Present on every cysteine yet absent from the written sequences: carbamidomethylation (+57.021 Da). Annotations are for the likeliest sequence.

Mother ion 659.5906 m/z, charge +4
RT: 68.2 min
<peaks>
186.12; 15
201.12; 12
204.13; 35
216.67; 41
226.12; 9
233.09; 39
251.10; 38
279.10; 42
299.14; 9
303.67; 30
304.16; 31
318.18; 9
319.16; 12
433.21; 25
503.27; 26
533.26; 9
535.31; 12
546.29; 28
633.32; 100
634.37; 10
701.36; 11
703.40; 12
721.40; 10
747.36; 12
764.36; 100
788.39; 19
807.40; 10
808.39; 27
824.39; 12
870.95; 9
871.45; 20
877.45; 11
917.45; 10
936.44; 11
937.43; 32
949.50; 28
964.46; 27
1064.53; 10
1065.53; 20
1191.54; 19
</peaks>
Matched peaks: 186.12 [GK internal], 201.12 [SI internal], 233.09 [YS-H2O internal], 251.10 [YS internal], 304.16 [y_2], 433.21 [y_3], 535.31 [b_5], 546.29 [y_4], 633.32 [y_5], 634.37 [b_6], 703.40 [b_7-H2O], 721.40 [b_7], 764.36 [y_6], 870.95 [b_17-H2O^2+], 871.45 [b_17-NH3^2+], 877.45 [y_7], 964.46 [y_8]
Call: HRGALVSIDTGKATTYSIMSIEER (90%)
Modified residues: none
Calculated mass: 2634.3435 Da
Share of listed intensity explained: 53%
Cleavages seen: 10 of 23
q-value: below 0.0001
Organism: Streptococcus mutans
Observed mass: 2634.333 Da
Order not shown by the fragments: H1-L5, I8-Y16, E23-R24

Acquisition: Sample: Streptococcus mutans serotype C. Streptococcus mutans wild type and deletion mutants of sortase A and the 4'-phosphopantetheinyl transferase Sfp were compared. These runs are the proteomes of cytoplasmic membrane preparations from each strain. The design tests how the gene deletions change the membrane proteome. Conditions of this sample: material: cytoplasmic membrane; medium: Terleckyj defined medium; genotype: wild type. Proteins were proteolysed with trypsin. Which instrument? Q Exactive HF.